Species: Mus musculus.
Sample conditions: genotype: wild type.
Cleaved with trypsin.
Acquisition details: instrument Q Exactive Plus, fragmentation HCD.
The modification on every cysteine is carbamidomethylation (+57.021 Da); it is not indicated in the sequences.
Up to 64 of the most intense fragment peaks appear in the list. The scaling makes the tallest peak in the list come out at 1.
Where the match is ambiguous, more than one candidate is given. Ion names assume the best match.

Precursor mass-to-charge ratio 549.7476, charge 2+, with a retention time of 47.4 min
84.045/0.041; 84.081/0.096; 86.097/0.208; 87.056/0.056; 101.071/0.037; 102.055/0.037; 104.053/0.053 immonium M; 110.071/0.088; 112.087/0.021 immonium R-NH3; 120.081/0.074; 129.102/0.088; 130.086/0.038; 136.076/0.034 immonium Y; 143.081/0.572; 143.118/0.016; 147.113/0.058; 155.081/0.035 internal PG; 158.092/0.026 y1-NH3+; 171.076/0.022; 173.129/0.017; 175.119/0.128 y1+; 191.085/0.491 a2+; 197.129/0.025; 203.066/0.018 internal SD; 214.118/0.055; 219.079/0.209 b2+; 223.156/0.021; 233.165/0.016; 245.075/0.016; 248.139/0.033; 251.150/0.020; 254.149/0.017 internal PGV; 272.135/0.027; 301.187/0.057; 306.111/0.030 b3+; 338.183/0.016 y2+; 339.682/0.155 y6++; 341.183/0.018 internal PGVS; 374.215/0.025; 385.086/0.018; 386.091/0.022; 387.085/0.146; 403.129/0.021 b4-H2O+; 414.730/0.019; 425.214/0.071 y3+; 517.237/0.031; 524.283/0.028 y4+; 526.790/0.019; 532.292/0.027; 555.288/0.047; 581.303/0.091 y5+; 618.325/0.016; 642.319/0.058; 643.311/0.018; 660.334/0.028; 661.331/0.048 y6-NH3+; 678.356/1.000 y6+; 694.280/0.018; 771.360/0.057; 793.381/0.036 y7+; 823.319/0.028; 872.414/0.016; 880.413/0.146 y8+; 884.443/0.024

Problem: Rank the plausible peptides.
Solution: SMSDPGVSYR
Confidence in the match: 99%

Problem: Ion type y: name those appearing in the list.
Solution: y1, y2, y3, y4, y5, y6, y7 and y8.

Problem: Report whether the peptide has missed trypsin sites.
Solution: No missed sites.

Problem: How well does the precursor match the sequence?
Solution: The theoretical value, m/z 549.7479, yields a relative error of -0.5 ppm.